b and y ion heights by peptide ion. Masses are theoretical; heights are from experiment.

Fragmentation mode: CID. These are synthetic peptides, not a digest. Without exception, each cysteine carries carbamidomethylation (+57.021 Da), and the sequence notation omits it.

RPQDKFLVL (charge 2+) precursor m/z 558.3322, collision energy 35
231.170 [60] "y2"
254.161 [96] "b2"
313.174 [8] "b5(2+)"
344.254 [7] "y3"
382.220 [62] "b3"
386.709 [35] "b6(2+)"
431.755 [1] "y7(2+)"
443.251 [200] "b7(2+)"
480.282 [36] "y8(2+)"
491.323 [9] "y4"
492.785 [999] "b8(2+)"
497.247 [132] "b4"
619.418 [35] "y5"
625.342 [118] "b5"
734.445 [4] "y6"
772.410 [84] "b6"
885.494 [181] "b7"
959.556 [11] "y8"
984.562 [8] "b8"

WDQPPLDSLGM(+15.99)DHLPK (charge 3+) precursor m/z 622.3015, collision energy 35
179.128 [1] "y3(2+)"
244.166 [27] "y2"
247.658 [3] "y4(2+)"
302.114 [54] "b2"
305.171 [1] "y5(2+)"
357.250 [10] "y3"
378.689 [1] "y6(2+)"
407.200 [13] "y7(2+)"
430.172 [78] "b3"
494.309 [9] "y4"
507.258 [63] "y9(2+)"
527.225 [10] "b4"
564.771 [15] "y10(2+)"
609.336 [8] "y5"
624.278 [1] "b5"
669.840 [89] "y12(2+)"
718.366 [999] "y13(2+)"
737.362 [2] "b6"
756.371 [8] "y6"
782.395 [235] "y14(2+)"
811.369 [18] "b14(2+)"
813.392 [33] "y7"
839.909 [124] "y15(2+)"
852.389 [3] "b7"
859.896 [22] "b15(2+)"
926.476 [4] "y8"
939.421 [4] "b8"
1013.508 [13] "y9"
1052.505 [1] "b9"
1109.526 [2] "b10"
1128.535 [1] "y10"
1371.589 [1] "b12"

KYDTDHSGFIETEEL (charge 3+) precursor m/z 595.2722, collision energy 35
204.100 [1] "b3(2+)"
261.145 [41] "y2"
292.166 [1] "b2"
312.137 [2] "b5(2+)"
390.187 [9] "y3"
407.193 [5] "b3"
424.183 [5] "b7(2+)"
491.235 [39] "y4"
526.228 [21] "b9(2+)"
581.275 [23] "y10(2+)"
582.770 [48] "b10(2+)"
620.277 [22] "y5"
623.267 [4] "b5"
647.291 [129] "b11(2+)"
689.312 [22] "y12(2+)"
697.815 [122] "b12(2+)"
733.361 [8] "y6"
760.326 [8] "b6"
762.336 [716] "b13(2+)"
826.857 [999] "b14(2+)"
847.358 [6] "b7"
880.430 [1] "y7"
904.380 [2] "b8"
937.451 [1] "y8"
1024.483 [2] "y9"
1051.448 [1] "b9"
1164.532 [1] "b10"
1293.575 [1] "b11"
1377.617 [1] "y12"
1394.622 [1] "b12"

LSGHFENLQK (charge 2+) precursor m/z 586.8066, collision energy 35
201.123 [30] "b2"
258.145 [112] "b3"
275.171 [75] "y2"
316.174 [2] "y5(2+)"
336.161 [9] "b6(2+)"
388.255 [72] "y3"
393.182 [33] "b7(2+)"
395.204 [214] "b4"
449.725 [90] "b8(2+)"
458.238 [998] "y7(2+)"
486.749 [999] "y8(2+)"
502.298 [255] "y4"
530.265 [922] "y9(2+)"
542.272 [359] "b5"
631.341 [395] "y5"
671.315 [179] "b6"
778.409 [970] "y6"
785.358 [160] "b7"
898.442 [252] "b8"
915.468 [103] "y7"
972.490 [159] "y8"
1026.500 [329] "b9"
1059.522 [42] "y9"

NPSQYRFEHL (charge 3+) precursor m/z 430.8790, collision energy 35
132.102 [155] "y1"
212.103 [102] "b2"
269.161 [30] "y2"
273.140 [15] "y4(2+)"
299.135 [148] "b3"
351.190 [797] "y5(2+)"
373.683 [159] "b6(2+)"
447.217 [3] "b7(2+)"
496.751 [273] "y7(2+)"
540.267 [999] "y8(2+)"
545.272 [141] "y4"
580.268 [238] "b9(2+)"
588.793 [865] "y9(2+)"
590.257 [117] "b5"
701.373 [13] "y5"
746.358 [24] "b6"
864.436 [1] "y6"
992.495 [1] "y7"
1022.469 [4] "b8"

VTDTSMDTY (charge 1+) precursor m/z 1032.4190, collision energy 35
283.129 [1] "y2"
316.150 [9] "b3"
398.156 [8] "y3"
417.198 [85] "b4"
504.230 [66] "b5"
529.196 [25] "y4"
616.228 [61] "y5"
635.271 [335] "b6"
717.276 [71] "y6"
750.297 [535] "b7"
832.303 [65] "y7"
851.345 [999] "b8"
933.351 [16] "y8"

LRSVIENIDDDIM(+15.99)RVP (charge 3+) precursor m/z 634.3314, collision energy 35
186.124 [1] "y3(2+)"
215.139 [1] "y2"
259.641 [1] "y4(2+)"
270.192 [1] "b2"
285.192 [2] "b5(2+)"
316.183 [1] "y5(2+)"
349.713 [1] "b6(2+)"
357.224 [1] "b3"
371.240 [7] "y3"
373.697 [1] "y6(2+)"
406.735 [5] "b7(2+)"
431.210 [2] "y7(2+)"
456.293 [2] "b4"
463.277 [47] "b8(2+)"
488.724 [4] "y8(2+)"
518.276 [13] "y4"
520.790 [22] "b9(2+)"
545.266 [2] "y9(2+)"
569.377 [7] "b5"
578.304 [11] "b10(2+)"
602.287 [7] "y10(2+)"
666.809 [1] "y11(2+)"
692.359 [12] "b12(2+)"
698.420 [4] "b6"
746.387 [4] "y6"
765.877 [22] "b13(2+)"
812.462 [11] "b7"
816.401 [1] "y14(2+)"
843.928 [109] "b14(2+)"
861.413 [12] "y7"
893.462 [999] "b15(2+)"
894.451 [193] "y15(2+)"
925.547 [8] "b8"
976.440 [10] "y8"
1040.573 [3] "b9"
1089.525 [1] "y9"
1155.600 [2] "b10"
1270.627 [2] "b11"

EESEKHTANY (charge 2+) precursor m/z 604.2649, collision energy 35
182.081 [32] "y1"
259.092 [61] "b2"
302.135 [1] "b5(2+)"
346.124 [31] "b3"
367.161 [96] "y3"
367.185 [96] "y6(2+)"
421.188 [14] "b7(2+)"
431.706 [21] "y7(2+)"
468.209 [3] "y4"
475.167 [491] "b4"
475.222 [491] "y8(2+)"
513.728 [999] "b9(2+)"
733.363 [861] "y6"
740.321 [1] "b6"
841.369 [3] "b7"
862.405 [16] "y7"
912.406 [3] "b8"
949.437 [25] "y8"
1026.449 [12] "b9"

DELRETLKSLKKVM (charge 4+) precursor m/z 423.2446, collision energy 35
150.058 [8] "y1"
169.110 [1] "y4(3+)"
189.114 [1] "y3(2+)"
245.077 [60] "b2"
249.127 [7] "y2"
253.162 [5] "y4(2+)"
257.635 [9] "b4(2+)"
309.704 [12] "y5(2+)"
316.209 [3] "y8(3+)"
322.156 [5] "b5(2+)"
329.182 [2] "b8(3+)"
349.891 [37] "y9(3+)"
353.220 [15] "y6(2+)"
358.161 [7] "b3"
358.193 [7] "b9(3+)"
372.680 [4] "b6(2+)"
377.222 [10] "y3"
392.906 [6] "y10(3+)"
417.267 [2] "y7(2+)"
429.222 [2] "b7(2+)"
438.586 [1] "b11(3+)"
444.939 [85] "y11(3+)"
473.810 [33] "y8(2+)"
482.634 [999] "y12(3+)"
493.269 [5] "b8(2+)"
505.317 [13] "y4"
514.262 [94] "b4"
514.307 [94] "b13(3+)"
524.333 [23] "y9(2+)"
525.648 [98] "y13(3+)"
588.855 [22] "y10(2+)"
593.327 [2] "b10(2+)"
618.401 [21] "y5"
643.305 [10] "b5"
657.375 [11] "b11(2+)"
705.433 [11] "y6"
721.422 [2] "b12(2+)"
723.447 [1] "y12(2+)"
744.352 [2] "b6"
770.956 [1] "b13(2+)"
833.528 [1] "y7"
857.436 [1] "b7"
985.531 [1] "b8"

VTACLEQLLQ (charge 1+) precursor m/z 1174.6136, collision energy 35
373.245 [2] "y3"
432.191 [1] "b4"
501.303 [30] "y4"
545.275 [15] "b5"
630.346 [20] "y5"
674.318 [30] "b6"
743.430 [20] "y6"
802.376 [116] "b7"
903.460 [16] "y7"
915.460 [562] "b8"
974.498 [26] "y8"
1028.544 [999] "b9"
1075.545 [2] "y9"